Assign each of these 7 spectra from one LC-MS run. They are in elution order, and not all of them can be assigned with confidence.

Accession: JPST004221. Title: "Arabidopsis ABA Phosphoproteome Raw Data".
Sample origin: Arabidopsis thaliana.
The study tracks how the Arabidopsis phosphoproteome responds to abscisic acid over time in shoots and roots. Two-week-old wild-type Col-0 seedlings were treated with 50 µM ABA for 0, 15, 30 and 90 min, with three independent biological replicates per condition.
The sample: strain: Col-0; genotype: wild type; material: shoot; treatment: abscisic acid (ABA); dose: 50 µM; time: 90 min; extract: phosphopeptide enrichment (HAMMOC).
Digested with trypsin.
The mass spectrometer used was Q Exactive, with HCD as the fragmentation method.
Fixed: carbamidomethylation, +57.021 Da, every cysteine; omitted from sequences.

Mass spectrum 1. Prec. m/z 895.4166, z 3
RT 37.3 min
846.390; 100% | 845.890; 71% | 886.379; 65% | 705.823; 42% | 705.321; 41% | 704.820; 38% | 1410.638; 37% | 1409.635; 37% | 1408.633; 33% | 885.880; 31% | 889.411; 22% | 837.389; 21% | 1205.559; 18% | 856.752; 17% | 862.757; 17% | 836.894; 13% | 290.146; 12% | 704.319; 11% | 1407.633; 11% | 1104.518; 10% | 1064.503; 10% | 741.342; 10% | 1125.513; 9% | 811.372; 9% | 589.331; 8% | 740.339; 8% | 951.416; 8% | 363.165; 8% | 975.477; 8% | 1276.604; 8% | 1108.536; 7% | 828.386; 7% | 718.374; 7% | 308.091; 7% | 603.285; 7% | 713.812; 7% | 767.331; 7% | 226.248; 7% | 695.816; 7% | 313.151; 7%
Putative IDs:
  ITSS[Phospho]PKQEIGTGEATEQEEGKEQK: 65%
  IT[Phospho]SSPKQEIGTGEATEQEEGKEQK: 15%
  ITS[Phospho]SPKQEIGTGEATEQEEGKEQK: 10%
Fragment assignments for the leading candidate: 589.331 [y5+], 718.374 [y6+], 975.477 [y8+], 1104.518 [y9+], 1205.559 [y10+], 603.285 [y10++], 1276.604 [y11+], 1108.536 [y20++], 951.416 [b8+], 1064.503 [b9+], 1408.633 [b13+], 704.820 [b13++], 740.339 [b14++], 695.816 [b13-H2O++], 862.757 [precursor-H3PO4+++], 889.411 [precursor-H2O+++], 705.321 [b13++ iso1], 705.823 [b13++ iso2], 1409.635 [b13+ iso1], 1410.638 [b13+ iso2]

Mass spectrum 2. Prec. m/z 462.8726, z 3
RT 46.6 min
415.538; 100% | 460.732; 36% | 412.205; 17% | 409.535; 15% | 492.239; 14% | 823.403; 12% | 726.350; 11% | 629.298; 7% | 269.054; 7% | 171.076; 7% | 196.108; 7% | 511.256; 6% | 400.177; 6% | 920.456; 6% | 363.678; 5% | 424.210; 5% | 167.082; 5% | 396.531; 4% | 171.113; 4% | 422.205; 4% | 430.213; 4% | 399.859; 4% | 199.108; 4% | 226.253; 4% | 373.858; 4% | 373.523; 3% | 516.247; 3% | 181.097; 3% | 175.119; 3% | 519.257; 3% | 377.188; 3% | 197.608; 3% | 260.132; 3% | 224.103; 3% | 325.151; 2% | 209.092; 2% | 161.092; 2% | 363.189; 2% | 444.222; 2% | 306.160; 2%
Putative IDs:
  TS[Phospho]PTPPPHWMR: 85%
  T[Phospho]SPTPPPHWMR: 15%
Elemental formula: C59H88N17O18PS
Backbone bonds with an ion: 9 of 10
Fragment assignments for the leading candidate: 175.119 [y1+], 306.160 [y2+], 492.239 [y3+], 629.298 [y4+], 726.350 [y5+], 363.678 [y5++], 823.403 [y6+], 412.205 [y6++], 920.456 [y7+], 460.732 [y7++], 511.256 [y8++], 373.523 [y9+++], 269.054 [b2+], 171.076 [b2-H3PO4+], 430.213 [precursor-H3PO4+++], 171.113 [int(PT-CO)], 181.097 [int(PT-H2O)], 199.108 [int(PT)], 373.858 [y9+++ iso1]

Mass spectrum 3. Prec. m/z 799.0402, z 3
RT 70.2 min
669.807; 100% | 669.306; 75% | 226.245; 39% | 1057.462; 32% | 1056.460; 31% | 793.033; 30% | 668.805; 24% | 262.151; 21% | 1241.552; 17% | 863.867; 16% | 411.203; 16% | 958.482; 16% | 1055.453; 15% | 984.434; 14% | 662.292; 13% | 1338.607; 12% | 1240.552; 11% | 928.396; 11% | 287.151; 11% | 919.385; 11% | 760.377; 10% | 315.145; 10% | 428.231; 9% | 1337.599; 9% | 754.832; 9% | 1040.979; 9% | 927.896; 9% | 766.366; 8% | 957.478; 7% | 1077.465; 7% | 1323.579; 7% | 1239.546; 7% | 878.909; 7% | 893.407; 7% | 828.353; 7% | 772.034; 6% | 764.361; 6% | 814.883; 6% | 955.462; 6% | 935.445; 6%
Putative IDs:
  QWLIQAM[Oxidation]GGAPSGPEAGPRT[Phospho]M[Oxidation]K: 55%
  QWLIQAM[Oxidation]GGAPS[Phospho]GPEAGPRTM[Oxidation]K: 35%
Fragment assignments for the leading candidate: 1323.579 [y12+], 662.292 [y12++], 754.832 [y15++], 828.353 [y16++], 863.867 [y17++], 927.896 [y18++], 984.434 [y19++], 1040.979 [y20++], 315.145 [b2+], 428.231 [b3+], 814.883 [y17-H3PO4++], 878.909 [y18-H3PO4++], 919.385 [y18-NH3++], 935.445 [y19-H3PO4++], 411.203 [b3-NH3+], 287.151 [a2+], 793.033 [precursor-H2O+++], 928.396 [y18++ iso1]

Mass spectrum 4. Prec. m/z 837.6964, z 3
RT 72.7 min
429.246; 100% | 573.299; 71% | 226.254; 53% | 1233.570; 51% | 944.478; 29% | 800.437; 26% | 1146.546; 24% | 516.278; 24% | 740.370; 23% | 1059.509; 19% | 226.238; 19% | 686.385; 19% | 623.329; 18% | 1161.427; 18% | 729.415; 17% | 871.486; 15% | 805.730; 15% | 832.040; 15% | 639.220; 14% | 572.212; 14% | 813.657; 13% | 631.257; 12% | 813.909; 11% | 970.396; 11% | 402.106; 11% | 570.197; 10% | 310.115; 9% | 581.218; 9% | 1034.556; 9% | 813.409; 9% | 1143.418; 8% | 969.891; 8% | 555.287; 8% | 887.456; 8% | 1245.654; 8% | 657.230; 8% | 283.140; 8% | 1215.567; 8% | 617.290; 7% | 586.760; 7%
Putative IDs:
  FSS[Phospho]PASSFNSSVSSDGSNLGSPGQK: 75%
  FS[Phospho]SPASSFNSSVSSDGSNLGSPGQK: 20%
Fragment assignments for the leading candidate: 429.246 [y4+], 516.278 [y5+], 573.299 [y6+], 686.385 [y7+], 887.456 [y9+], 944.478 [y10+], 1059.509 [y11+], 1146.546 [y12+], 1233.570 [y13+], 617.290 [y13++], 402.106 [b3+], 570.197 [b5+], 657.230 [b6+], 555.287 [y6-H2O+], 1215.567 [y13-H2O+], 639.220 [b6-H2O+], 1161.427 [b11-H2O+], 283.140 [int(PGQ)]

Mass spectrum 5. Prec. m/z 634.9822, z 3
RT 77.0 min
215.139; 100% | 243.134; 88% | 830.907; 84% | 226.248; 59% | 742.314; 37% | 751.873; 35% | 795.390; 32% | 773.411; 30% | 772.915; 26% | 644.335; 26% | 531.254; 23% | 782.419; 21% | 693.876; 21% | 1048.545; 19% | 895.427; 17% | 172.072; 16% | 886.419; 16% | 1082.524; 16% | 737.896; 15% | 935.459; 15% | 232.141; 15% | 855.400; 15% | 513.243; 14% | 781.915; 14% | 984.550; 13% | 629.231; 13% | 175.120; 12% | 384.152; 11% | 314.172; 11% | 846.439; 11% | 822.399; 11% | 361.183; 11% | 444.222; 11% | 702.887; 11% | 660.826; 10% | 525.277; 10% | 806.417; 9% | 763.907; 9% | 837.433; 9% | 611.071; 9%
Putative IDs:
  LEASPSHVNLILST[Phospho]EGR: 80%
  LEASPSHVNLILS[Phospho]TEGR: 15%
Fragment assignments for the leading candidate: 175.120 [y1+], 232.141 [y2+], 361.183 [y3+], 629.231 [y5+], 742.314 [y6+], 855.400 [y7+], 1082.524 [y9+], 751.873 [y13++], 795.390 [y14++], 830.907 [y15++], 895.427 [y16++], 243.134 [b2+], 314.172 [b3+], 935.459 [b9+], 1048.545 [b10+], 444.222 [y4-H3PO4+], 531.254 [y5-H3PO4+], 644.335 [y6-H3PO4+], 984.550 [y9-H3PO4+], 702.887 [y13-H3PO4++], 781.915 [y15-H3PO4++], 822.399 [y15-NH3++], 846.439 [y16-H3PO4++], 886.419 [y16-H2O++], 215.139 [a2+], 782.419 [y15-H3PO4++ iso1]

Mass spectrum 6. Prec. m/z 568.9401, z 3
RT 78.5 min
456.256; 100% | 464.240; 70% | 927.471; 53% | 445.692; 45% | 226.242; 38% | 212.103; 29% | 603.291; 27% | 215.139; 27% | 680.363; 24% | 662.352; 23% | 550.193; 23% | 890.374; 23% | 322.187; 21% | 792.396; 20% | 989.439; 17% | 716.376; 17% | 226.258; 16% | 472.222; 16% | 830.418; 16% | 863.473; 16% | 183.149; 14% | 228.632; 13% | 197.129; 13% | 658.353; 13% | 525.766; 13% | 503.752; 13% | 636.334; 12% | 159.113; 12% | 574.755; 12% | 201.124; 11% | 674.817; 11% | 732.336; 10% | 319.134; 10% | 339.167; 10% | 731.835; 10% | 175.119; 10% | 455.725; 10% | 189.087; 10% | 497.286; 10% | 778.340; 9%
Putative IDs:
  STT[Phospho]PTPIPNLM[Oxidation]PPSR: 55%
  STTPT[Phospho]PIPNLM[Oxidation]PPSR: 35%
Fragment assignments for the leading candidate: 175.119 [y1+], 456.256 [y4+], 228.632 [y4++], 603.291 [y5+], 716.376 [y6+], 830.418 [y7+], 927.471 [y8+], 464.240 [y8++], 189.087 [b2+], 778.340 [b7+], 989.439 [b9+], 863.473 [y8-CH4SO+], 455.725 [y8-NH3++], 550.193 [b5-H2O+], 680.363 [b7-H3PO4+], 212.103 [int(PN)], 472.222 [int(PNLM[Oxidation])]

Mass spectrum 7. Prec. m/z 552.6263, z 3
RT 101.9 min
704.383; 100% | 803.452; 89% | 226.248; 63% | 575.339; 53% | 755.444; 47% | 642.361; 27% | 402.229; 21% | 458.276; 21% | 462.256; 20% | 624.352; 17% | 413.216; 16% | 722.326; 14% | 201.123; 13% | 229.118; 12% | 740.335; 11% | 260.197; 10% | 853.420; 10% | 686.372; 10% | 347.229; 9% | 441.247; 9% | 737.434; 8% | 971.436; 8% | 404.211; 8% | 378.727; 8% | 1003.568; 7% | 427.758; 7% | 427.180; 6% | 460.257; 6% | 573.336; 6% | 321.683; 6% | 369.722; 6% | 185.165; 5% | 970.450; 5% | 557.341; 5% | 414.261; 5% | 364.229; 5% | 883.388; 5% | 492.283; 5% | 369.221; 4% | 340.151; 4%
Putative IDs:
  FKS[Phospho]IPSIVELDSLK: 98%
Elemental formula: C73H123N16O25P
Backbone bonds with an ion: 8 of 13
Fragment assignments: 260.197 [y2+], 347.229 [y3+], 462.256 [y4+], 575.339 [y5+], 704.383 [y6+], 803.452 [y7+], 402.229 [y7++], 1003.568 [y9+], 740.335 [b6+], 853.420 [b7+], 686.372 [y6-H2O+], 458.276 [b4-H3PO4+], 642.361 [b6-H3PO4+], 722.326 [b6-H2O+], 321.683 [b6-H3PO4++], 755.444 [b7-H3PO4+], 427.758 [b8-H3PO4++], 492.283 [b9-H3PO4++], 201.123 [int(SI)], 229.118 [int(VE)]